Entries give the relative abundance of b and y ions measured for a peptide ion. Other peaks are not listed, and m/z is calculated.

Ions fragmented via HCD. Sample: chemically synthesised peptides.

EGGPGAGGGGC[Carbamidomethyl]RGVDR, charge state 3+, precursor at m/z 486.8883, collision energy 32
* 175.1190 ... 70 = y1
* 187.0713 ... 13 = b2
* 244.0928 ... 9 = b3
* 290.1459 ... 4 = y2
* 398.1670 ... 3 = b5
* 410.1982 ... 11 = y7++
* 438.7089 ... 22 = y8++
* 446.2358 ... 14 = y4
* 467.2196 ... 110 = y9++
* 469.2041 ... 8 = b6
* 495.7303 ... 999 = y10++
* 531.2489 ... 324 = y11++
* 559.7596 ... 563 = y12++
* 608.2860 ... 144 = y13++
* 636.7968 ... 82 = y14++
* 665.3075 ... 71 = y15++

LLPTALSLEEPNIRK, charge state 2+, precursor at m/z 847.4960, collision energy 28
* 147.1128 ... 10 = y1
* 227.1754 ... 47 = b2
* 303.2139 ... 18 = y2
* 416.2980 ... 6 = y3
* 496.3130 ... 62 = b5
* 599.8431 ... 7 = y10++
* 609.3970 ... 44 = b6
* 627.3937 ... 120 = y5
* 635.3617 ... 32 = y11++
* 685.8856 ... 20 = y12++
* 696.4291 ... 21 = b7
* 734.4119 ... 999 = y13++
* 756.4363 ... 78 = y6
* 790.9540 ... 48 = y14++
* 809.5131 ... 5 = b8
* 885.4789 ... 116 = y7
* 938.5557 ... 8 = b9
* 998.5629 ... 74 = y8
* 1067.5983 ... 19 = b10
* 1085.5950 ... 192 = y9
* 1198.6790 ... 99 = y10
* 1269.7162 ... 39 = y11
* 1370.7638 ... 25 = y12
* 1467.8165 ... 82 = y13

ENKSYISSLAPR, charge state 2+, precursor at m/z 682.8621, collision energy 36
* 175.1190 ... 121 = y1
* 244.0928 ... 28 = b2
* 272.1717 ... 154 = y2
* 343.2088 ... 87 = y3
* 372.1878 ... 34 = b3
* 456.2929 ... 62 = y4
* 459.2198 ... 51 = b4
* 543.3250 ... 122 = y5
* 561.3193 ... 48 = y10++
* 630.3569 ... 620 = y6
* 743.4410 ... 568 = y7
* 906.5043 ... 655 = y8
* 993.5364 ... 999 = y9
* 1121.6313 ... 100 = y10

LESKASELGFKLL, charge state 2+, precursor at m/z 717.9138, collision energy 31
* 132.1019 ... 45 = y1
* 243.1339 ... 634 = b2
* 245.1860 ... 399 = y2
* 330.1660 ... 166 = b3
* 373.2809 ... 438 = y3
* 429.7320 ... 12 = b8++
* 458.2609 ... 127 = b4
* 520.3494 ... 76 = y4
* 529.2980 ... 278 = b5
* 553.3344 ... 100 = y10++
* 577.3708 ... 184 = y5
* 595.8244 ... 233 = b11++
* 596.8505 ... 586 = y11++
* 616.3301 ... 212 = b6
* 652.3665 ... 999 = b12++
* 661.3718 ... 244 = y12++
* 690.4549 ... 141 = y6
* 745.3727 ... 170 = b7
* 819.4974 ... 62 = y7
* 858.4567 ... 213 = b8
* 906.5295 ... 239 = y8
* 915.4782 ... 245 = b9
* 977.5666 ... 323 = y9
* 1062.5466 ... 633 = b10
* 1105.6616 ... 76 = y10
* 1190.6416 ... 198 = b11
* 1192.6936 ... 233 = y11
* 1303.7256 ... 28 = b12
* 1321.7362 ... 23 = y12

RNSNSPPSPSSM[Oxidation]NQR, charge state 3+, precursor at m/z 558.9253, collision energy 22
* 175.1190 ... 8 = y1
* 271.1513 ... 1 = b2
* 280.1328 ... 34 = b5++
* 282.6316 ... 2 = y4++
* 303.1775 ... 5 = y2
* 326.1476 ... 17 = y5++
* 328.6592 ... 156 = b6++
* 377.1855 ... 133 = b7++
* 417.2205 ... 19 = y3
* 418.1900 ... 840 = y7++
* 420.7016 ... 204 = b8++
* 461.7060 ... 2 = y8++
* 469.2279 ... 21 = b9++
* 472.2263 ... 32 = b4
* 510.2324 ... 27 = y9++
* 512.7440 ... 35 = b10++
* 556.2599 ... 9 = b11++
* 558.7587 ... 532 = y10++
* 559.2583 ... 999 = b5
* 564.2559 ... 20 = y4
* 602.2748 ... 25 = y11++
* 629.7776 ... 7 = b12++
* 651.2879 ... 51 = y5
* 656.3110 ... 14 = b6
* 686.7991 ... 2 = b13++
* 738.3199 ... 61 = y6
* 750.8284 ... 7 = b14++
* 835.3727 ... 319 = y7
* 840.3959 ... 290 = b8
* 922.4047 ... 72 = y8
* 1019.4575 ... 110 = y9
* 1024.4806 ... 5 = b10
* 1116.5103 ... 4 = y10

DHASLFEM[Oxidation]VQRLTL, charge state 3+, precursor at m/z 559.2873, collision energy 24
* 132.1019 ... 999 = y1
* 233.1496 ... 428 = y2
* 253.0931 ... 133 = b2
* 324.1302 ... 69 = b3
* 400.6823 ... 173 = b7++
* 438.7522 ... 158 = y7++
* 474.2000 ... 649 = b8++
* 502.3347 ... 246 = y4
* 503.2735 ... 248 = y8++
* 523.7342 ... 108 = b9++
* 524.2463 ... 371 = b5
* 630.3933 ... 584 = y5
* 665.8141 ... 654 = b11++
* 671.3148 ... 328 = b6
* 722.3561 ... 821 = b12++
* 729.4617 ... 487 = y6
* 772.8799 ... 615 = b13++
* 800.3574 ... 361 = b7
* 876.4971 ... 132 = y7
* 947.3928 ... 205 = b8

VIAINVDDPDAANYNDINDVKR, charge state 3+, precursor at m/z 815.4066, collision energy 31
* 175.1190 ... 223 = y1
* 213.1598 ... 999 = b2
* 284.1969 ... 842 = b3
* 303.2139 ... 85 = y2
* 397.2809 ... 38 = b4
* 402.2823 ... 188 = y3
* 511.3239 ... 42 = b5
* 517.3093 ... 74 = y4
* 568.7884 ... 41 = y9++
* 610.3923 ... 40 = b6
* 625.8098 ... 43 = y10++
* 631.3522 ... 191 = y5
* 661.3284 ... 42 = y11++
* 696.8469 ... 135 = y12++
* 744.4363 ... 241 = y6
* 754.3604 ... 21 = y13++
* 802.8868 ... 897 = y14++
* 859.4632 ... 146 = y7
* 860.4003 ... 174 = y15++
* 917.9138 ... 173 = y16++
* 967.4479 ... 103 = y17++
* 973.5061 ... 307 = y8
* 1024.4694 ... 247 = y18++
* 1081.0115 ... 62 = y19++
* 1116.5300 ... 102 = y20++
* 1136.5695 ... 248 = y9
* 1250.6124 ... 363 = y10
* 1321.6495 ... 229 = y11
* 1392.6866 ... 126 = y12
* 1507.7135 ... 43 = y13
* 1604.7664 ... 246 = y14
* 1719.7932 ... 46 = y15
* 1834.8202 ... 79 = y16

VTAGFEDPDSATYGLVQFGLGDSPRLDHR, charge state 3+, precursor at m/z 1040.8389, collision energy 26
* 175.1190 ... 111 = y1
* 201.1234 ... 150 = b2
* 312.1779 ... 779 = y2
* 329.1819 ... 107 = b4
* 440.7410 ... 72 = y7++
* 476.2504 ... 91 = b5
* 605.2930 ... 65 = b6
* 611.8180 ... 48 = y11++
* 685.3522 ... 74 = y12++
* 720.3199 ... 136 = b7
* 749.3815 ... 86 = y13++
* 798.9157 ... 63 = y14++
* 880.4748 ... 139 = y7
* 883.9684 ... 98 = y16++
* 965.5001 ... 81 = y17++
* 1016.0240 ... 139 = y18++
* 1051.5425 ... 117 = y19++
* 1095.0586 ... 190 = y20++
* 1152.5720 ... 91 = y21++
* 1201.0984 ... 999 = y22++
* 1258.6118 ... 299 = y23++
* 1323.1332 ... 314 = y24++
* 1396.6674 ... 81 = y25++
* 1425.1781 ... 89 = y26++
* 1460.6967 ... 143 = y27++

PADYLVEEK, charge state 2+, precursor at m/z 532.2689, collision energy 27
* 147.1128 ... 999 = y1
* 169.0972 ... 929 = b2
* 284.1241 ... 548 = b3
* 405.1980 ... 172 = y3
* 447.1874 ... 168 = b4
* 504.2664 ... 426 = y4
* 560.2715 ... 247 = b5
* 617.3505 ... 311 = y5
* 659.3399 ... 255 = b6
* 788.3825 ... 426 = b7
* 895.4407 ... 666 = y7
* 966.4778 ... 719 = y8

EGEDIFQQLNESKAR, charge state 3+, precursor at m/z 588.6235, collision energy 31
* 175.1190 ... 39 = y1
* 187.0713 ... 48 = b2
* 231.1452 ... 10 = y4++
* 246.1561 ... 55 = y2
* 295.6665 ... 5 = y5++
* 316.1139 ... 13 = b3
* 352.6879 ... 49 = y6++
* 374.2510 ... 25 = y3
* 409.2299 ... 77 = y7++
* 431.1409 ... 30 = b4
* 461.2831 ... 97 = y4
* 473.2592 ... 140 = y8++
* 537.2885 ... 202 = y9++
* 544.2249 ... 15 = b5
* 590.3256 ... 71 = y5
* 610.8228 ... 999 = y10++
* 667.3647 ... 157 = y11++
* 691.2933 ... 4 = b6
* 704.3686 ... 231 = y6
* 724.8782 ... 180 = y12++
* 789.3995 ... 43 = y13++
* 817.4526 ... 210 = y7
* 817.9103 ... 54 = y14++
* 945.5112 ... 233 = y8
* 1073.5698 ... 45 = y9
* 1220.6382 ... 24 = y10

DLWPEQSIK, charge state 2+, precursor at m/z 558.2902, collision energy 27
* 147.1128 ... 18 = y1
* 229.1183 ... 90 = b2
* 260.1969 ... 6 = y2
* 347.2289 ... 15 = y3
* 351.1951 ... 53 = y6++
* 415.1976 ... 61 = b3
* 444.2347 ... 246 = y7++
* 475.2875 ... 30 = y4
* 512.2504 ... 3 = b4
* 604.3301 ... 27 = y5
* 701.3828 ... 999 = y6
* 887.4622 ... 169 = y7